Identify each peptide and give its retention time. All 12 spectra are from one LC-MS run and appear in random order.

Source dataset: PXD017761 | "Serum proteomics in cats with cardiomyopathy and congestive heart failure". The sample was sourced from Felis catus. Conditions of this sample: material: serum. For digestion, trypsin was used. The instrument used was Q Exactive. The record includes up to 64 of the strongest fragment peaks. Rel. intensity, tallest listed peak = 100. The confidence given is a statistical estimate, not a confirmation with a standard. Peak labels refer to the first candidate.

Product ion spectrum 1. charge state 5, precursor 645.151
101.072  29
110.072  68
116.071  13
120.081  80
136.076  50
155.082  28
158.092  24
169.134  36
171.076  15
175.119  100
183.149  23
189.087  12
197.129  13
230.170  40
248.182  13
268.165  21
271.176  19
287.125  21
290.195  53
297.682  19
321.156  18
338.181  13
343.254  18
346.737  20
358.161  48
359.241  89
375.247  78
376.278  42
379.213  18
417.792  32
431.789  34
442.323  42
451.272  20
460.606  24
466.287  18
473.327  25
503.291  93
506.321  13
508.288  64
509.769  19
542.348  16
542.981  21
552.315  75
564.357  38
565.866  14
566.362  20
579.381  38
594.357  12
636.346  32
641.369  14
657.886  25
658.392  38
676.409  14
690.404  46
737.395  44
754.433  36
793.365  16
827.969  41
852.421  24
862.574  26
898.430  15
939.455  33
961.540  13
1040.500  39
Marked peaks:
mz,ion
175.12,y1
338.18,y2
451.27,y3
508.29,y4
636.35,y5
737.40,y6
852.42,y7
939.46,y8
1040.50,y9
343.25,b1
442.32,b2
579.38,b3
290.20,b3++
346.74,b4++
375.25,b5++
862.57,b6
431.79,b6++
158.09,y1-NH3
321.16,y2-NH3
155.08,GP internal
169.13,PV-CO internal
171.08,TS-H2O internal
189.09,TS internal
197.13,PV internal
268.17,GLP internal
101.07,immonium Q
110.07,immonium H
120.08,immonium F
136.08,immonium Y
230.17,tag ion
Putative peptide: [TMT6plex]-LVHLGLPAM[Oxidation]EHQFPLGPVTSDTQGLYR
Confidence: 85%
Other candidates: anything else (15%)
Eluted at 78.8 min

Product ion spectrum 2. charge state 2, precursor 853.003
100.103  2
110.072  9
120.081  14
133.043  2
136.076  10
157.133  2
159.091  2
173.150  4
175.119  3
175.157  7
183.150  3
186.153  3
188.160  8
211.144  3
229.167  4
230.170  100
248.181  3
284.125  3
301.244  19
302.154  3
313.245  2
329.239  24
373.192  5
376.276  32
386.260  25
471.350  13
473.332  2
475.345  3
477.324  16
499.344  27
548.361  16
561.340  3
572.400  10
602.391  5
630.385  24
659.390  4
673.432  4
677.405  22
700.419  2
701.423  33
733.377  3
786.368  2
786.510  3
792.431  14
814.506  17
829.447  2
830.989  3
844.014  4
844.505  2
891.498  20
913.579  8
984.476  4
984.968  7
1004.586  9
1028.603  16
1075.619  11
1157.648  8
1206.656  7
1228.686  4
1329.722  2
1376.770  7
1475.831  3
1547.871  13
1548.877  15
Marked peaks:
mz,ion
376.28,y1
477.32,y2
548.36,y3
677.41,y4
792.43,y5
891.50,y6
1004.59,y7
1075.62,y8
1206.66,y9
1376.77,y11
329.24,b1
386.26,b2
499.34,b3
630.39,b4
701.42,b5
814.51,b6
913.58,b7
1028.60,b8
1157.65,b9
1228.69,b10
1329.72,b11
659.39,y4-H2O
301.24,a1
471.35,a3
602.39,a4
673.43,a5
786.51,a6
302.15,GLM internal
373.19,GLMA internal
230.17,tag ion
Putative peptide: [TMT6plex]-VGLMAIVDEATK[TMT6plex]
Confidence: 99%
Eluted at 98.1 min

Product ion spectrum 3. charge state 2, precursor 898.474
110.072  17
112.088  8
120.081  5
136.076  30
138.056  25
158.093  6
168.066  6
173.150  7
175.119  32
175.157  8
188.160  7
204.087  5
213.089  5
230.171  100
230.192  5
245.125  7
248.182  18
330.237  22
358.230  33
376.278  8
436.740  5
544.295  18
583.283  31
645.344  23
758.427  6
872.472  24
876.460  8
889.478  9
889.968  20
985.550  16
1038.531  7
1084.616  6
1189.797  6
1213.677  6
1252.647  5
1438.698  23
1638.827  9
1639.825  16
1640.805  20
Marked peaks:
mz,ion
175.12,y1
583.28,y5
1038.53,y9
1252.65,y11
1438.70,y13
358.23,b1
544.30,b3
645.34,b4
758.43,b5
872.47,b6
985.55,b7
1084.62,b8
1213.68,b9
158.09,y1-NH3
245.13,y2-NH3
330.24,a1
889.48,parent-H2O++
889.97,parent-NH3++
112.09,immonium R-NH3
136.08,immonium Y
230.17,tag ion
Putative peptide: [TMT6plex]-QGETLNLVETGYSR
Confidence: 99%
Eluted at 70.6 min

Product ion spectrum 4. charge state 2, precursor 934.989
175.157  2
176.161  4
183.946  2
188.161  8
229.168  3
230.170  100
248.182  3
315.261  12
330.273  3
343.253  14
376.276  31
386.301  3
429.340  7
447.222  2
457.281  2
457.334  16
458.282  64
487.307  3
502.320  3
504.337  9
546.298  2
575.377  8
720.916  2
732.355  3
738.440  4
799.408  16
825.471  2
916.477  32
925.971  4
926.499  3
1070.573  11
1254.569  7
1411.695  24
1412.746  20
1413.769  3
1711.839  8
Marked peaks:
mz,ion
376.28,y1
504.34,y2
575.38,y3
738.44,y4
825.47,y5
1070.57,y8
1411.70,y11
343.25,b1
458.28,b2
799.41,b5
487.31,y2-NH3
315.26,a1
925.97,parent-H2O++
230.17,tag ion
Putative peptide: [TMT6plex]-IDPEDGSTSYAQK[TMT6plex]
Confidence: 99%
Eluted at 63.6 min

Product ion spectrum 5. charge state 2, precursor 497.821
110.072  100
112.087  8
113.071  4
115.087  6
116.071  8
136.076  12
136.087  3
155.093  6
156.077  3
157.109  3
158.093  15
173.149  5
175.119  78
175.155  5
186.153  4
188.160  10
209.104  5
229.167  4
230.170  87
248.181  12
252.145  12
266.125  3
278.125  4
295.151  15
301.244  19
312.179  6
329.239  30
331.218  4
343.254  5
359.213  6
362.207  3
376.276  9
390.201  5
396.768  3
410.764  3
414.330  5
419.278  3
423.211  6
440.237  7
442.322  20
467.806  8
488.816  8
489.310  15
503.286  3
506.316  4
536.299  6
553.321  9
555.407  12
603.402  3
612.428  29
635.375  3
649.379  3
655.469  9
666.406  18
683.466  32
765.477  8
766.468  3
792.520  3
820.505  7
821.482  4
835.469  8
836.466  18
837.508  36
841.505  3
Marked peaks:
mz,ion
175.12,y1
312.18,y2
440.24,y4
553.32,y5
666.41,y6
329.24,b1
442.32,b2
555.41,b3
612.43,b4
683.47,b5
410.76,b6++
157.11,y1-H2O
158.09,y1-NH3
295.15,y2-NH3
423.21,y4-NH3
536.30,y5-NH3
649.38,y6-NH3
301.24,a1
414.33,a2
655.47,a5
488.82,parent-H2O++
489.31,parent-NH3++
209.10,AH internal
266.13,GAH internal
110.07,immonium H
112.09,immonium R-NH3
230.17,tag ion
Putative peptide: [TMT6plex]-VILGAHR
Confidence: 99%
Eluted at 51.0 min

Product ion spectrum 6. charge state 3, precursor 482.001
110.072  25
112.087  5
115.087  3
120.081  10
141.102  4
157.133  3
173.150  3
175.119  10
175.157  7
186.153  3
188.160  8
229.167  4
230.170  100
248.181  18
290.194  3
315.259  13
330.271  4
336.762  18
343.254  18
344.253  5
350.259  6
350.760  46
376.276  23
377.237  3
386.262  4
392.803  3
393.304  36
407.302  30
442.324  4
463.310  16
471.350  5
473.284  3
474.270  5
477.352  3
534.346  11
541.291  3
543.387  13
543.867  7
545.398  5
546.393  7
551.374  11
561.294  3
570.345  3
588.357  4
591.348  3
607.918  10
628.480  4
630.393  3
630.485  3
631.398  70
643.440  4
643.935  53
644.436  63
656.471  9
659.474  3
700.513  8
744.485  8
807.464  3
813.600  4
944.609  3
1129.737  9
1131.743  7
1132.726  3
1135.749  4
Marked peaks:
mz,ion
376.28,y1
463.31,y2
534.35,y3
631.40,y4
744.49,y5
551.37,y6++
343.25,b1
700.51,b2
350.76,b2++
813.60,b3
407.30,b3++
315.26,a1
230.17,tag ion
Putative peptide: [TMT6plex]-IK[TMT6plex]IPASK[TMT6plex]
Confidence: 99%
Eluted at 61.3 min

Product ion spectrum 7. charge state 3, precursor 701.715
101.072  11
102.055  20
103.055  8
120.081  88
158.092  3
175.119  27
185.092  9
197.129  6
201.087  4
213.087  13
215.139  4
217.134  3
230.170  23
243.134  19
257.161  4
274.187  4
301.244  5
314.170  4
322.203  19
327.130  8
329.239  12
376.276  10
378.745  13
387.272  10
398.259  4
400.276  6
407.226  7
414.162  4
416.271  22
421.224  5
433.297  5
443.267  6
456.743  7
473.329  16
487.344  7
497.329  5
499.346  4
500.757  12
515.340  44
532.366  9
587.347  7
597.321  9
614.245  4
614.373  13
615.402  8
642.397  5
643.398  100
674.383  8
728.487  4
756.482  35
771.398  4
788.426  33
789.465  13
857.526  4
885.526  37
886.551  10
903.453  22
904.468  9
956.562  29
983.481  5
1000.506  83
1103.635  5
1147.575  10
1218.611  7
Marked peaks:
mz,ion
175.12,y1
274.19,y2
387.27,y3
587.35,y5
674.38,y6
788.43,y7
903.45,y8
1000.51,y9
500.76,y9++
1147.58,y10
1218.61,y11
329.24,b1
416.27,b2
515.34,b3
643.40,b4
756.48,b5
885.53,b6
956.56,b7
1103.64,b8
158.09,y1-NH3
257.16,y2-NH3
771.40,y7-NH3
983.48,y9-NH3
398.26,b2-H2O
497.33,b3-H2O
301.24,a1
487.34,a3
615.40,a4
728.49,a5
857.53,a6
185.09,PD-CO internal
201.09,EA internal
213.09,PD internal
215.14,LE-CO internal
243.13,LE internal
314.17,LEA internal
327.13,PDN internal
414.16,PDNS internal
614.25,PDNSAE internal
101.07,immonium Q
102.06,immonium E
120.08,immonium F
230.17,tag ion
Putative peptide: [TMT6plex]-VSVQLEAFPDNSAELVR
Confidence: 99%
Eluted at 85.5 min

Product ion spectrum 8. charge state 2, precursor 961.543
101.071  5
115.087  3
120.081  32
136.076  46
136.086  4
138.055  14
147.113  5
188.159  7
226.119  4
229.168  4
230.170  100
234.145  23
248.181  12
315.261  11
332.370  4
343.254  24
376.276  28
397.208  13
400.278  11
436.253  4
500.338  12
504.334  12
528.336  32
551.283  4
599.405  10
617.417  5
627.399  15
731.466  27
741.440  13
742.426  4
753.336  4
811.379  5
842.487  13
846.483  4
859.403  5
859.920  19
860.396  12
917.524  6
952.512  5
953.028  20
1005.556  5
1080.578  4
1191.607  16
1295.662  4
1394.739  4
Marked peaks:
mz,ion
376.28,y1
504.33,y2
617.42,y3
731.47,y4
846.48,y5
917.52,y6
1080.58,y7
1295.66,y9
1394.74,y10
343.25,b1
400.28,b2
528.34,b3
627.40,b4
741.44,b5
842.49,b6
1005.56,b7
1191.61,b9
599.41,y3-H2O
315.26,a1
500.34,a3
953.03,parent-NH3++
101.07,immonium Q
136.08,immonium Y
230.17,tag ion
Putative peptide: [TMT6plex]-LGQVNTYADNLQK[TMT6plex]
Confidence: 99%
Eluted at 72.8 min

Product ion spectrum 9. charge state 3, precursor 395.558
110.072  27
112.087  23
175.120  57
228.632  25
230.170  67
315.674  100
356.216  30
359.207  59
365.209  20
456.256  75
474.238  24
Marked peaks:
mz,ion
175.12,y1
456.26,y4
228.63,y4++
356.22,y6++
474.24,b2
315.67,b3++
365.21,b4++
112.09,immonium R-NH3
230.17,tag ion
Putative peptide: [TMT6plex]-EDRVPPSR
Confidence: 99%
Eluted at 35.9 min

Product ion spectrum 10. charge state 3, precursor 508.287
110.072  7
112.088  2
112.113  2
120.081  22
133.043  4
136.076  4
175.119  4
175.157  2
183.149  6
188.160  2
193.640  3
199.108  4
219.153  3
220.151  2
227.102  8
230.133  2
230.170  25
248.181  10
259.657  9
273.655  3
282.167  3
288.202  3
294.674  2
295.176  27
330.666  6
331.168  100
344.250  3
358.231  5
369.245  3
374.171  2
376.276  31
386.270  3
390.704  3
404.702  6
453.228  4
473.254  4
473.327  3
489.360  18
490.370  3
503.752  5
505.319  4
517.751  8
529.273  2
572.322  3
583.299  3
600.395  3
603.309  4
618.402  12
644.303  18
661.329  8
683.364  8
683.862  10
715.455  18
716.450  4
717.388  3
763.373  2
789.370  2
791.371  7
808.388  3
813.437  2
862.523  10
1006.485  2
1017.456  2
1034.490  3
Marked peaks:
mz,ion
376.28,y1
489.36,y2
618.40,y3
715.46,y4
358.23,y4++
862.52,y5
386.27,b1
193.64,b1++
273.66,b2++
661.33,b3
331.17,b3++
404.70,b4++
453.23,b5++
1034.49,b6
517.75,b6++
600.40,y3-H2O
529.27,b2-NH3
644.30,b3-NH3
791.37,b4-NH3
199.11,PE-CO internal
227.10,PE internal
374.17,FPE internal
112.09,immonium R-NH3
120.08,immonium F
133.04,immonium C(cam)
230.17,tag ion
Putative peptide: [TMT6plex]-RC[Carbamidomethyl]DFPEIK[TMT6plex]
Confidence: 99%
Eluted at 62.1 min

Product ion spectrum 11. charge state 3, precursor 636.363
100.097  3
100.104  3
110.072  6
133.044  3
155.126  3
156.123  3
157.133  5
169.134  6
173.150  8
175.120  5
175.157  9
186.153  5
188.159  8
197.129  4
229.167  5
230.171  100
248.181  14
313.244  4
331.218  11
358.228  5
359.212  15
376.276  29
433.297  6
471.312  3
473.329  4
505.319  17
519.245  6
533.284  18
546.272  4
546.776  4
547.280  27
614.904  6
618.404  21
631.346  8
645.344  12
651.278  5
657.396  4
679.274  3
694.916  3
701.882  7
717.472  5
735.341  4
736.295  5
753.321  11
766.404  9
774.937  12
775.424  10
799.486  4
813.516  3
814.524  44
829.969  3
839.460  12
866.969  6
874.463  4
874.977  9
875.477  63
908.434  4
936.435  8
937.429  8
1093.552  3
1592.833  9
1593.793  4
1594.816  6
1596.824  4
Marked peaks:
mz,ion
376.28,y1
505.32,y2
618.40,y3
717.47,y4
814.52,y5
614.90,y7++
694.92,y8++
774.94,y9++
359.21,b1
519.25,b2
679.27,b3
736.30,b4
1093.55,b5
547.28,b5++
645.34,b7++
701.88,b8++
766.40,b9++
331.22,a1
651.28,a3
133.04,immonium C(cam)
230.17,tag ion
Putative peptide: [TMT6plex]-EC[Carbamidomethyl]C[Carbamidomethyl]GK[TMT6plex]PVLEK[TMT6plex]
Confidence: 99%
Eluted at 58.0 min

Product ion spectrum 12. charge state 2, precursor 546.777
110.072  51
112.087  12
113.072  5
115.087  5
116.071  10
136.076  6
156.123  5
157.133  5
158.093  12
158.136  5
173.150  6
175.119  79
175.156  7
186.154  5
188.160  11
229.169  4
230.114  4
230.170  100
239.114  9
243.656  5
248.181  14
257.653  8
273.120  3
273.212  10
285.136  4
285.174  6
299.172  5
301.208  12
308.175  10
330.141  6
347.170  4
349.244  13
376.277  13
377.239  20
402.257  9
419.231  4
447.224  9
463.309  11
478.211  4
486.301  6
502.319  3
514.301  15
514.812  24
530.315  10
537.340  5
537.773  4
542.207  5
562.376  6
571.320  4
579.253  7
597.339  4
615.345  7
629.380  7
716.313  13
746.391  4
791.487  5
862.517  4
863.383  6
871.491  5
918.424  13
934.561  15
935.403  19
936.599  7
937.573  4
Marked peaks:
mz,ion
175.12,y1
347.17,y3
478.21,y4
579.25,y5
716.31,y6
377.24,b1
514.30,b2
615.35,b3
746.39,b4
918.42,b6
158.09,y1-NH3
273.12,y2-NH3
330.14,y3-NH3
597.34,b3-H2O
349.24,a1
486.30,a2
537.77,parent-H2O++
110.07,immonium H
112.09,immonium R-NH3
230.17,tag ion
Putative peptide: [TMT6plex]-FHTMGDR
Confidence: 98%
Eluted at 46.3 min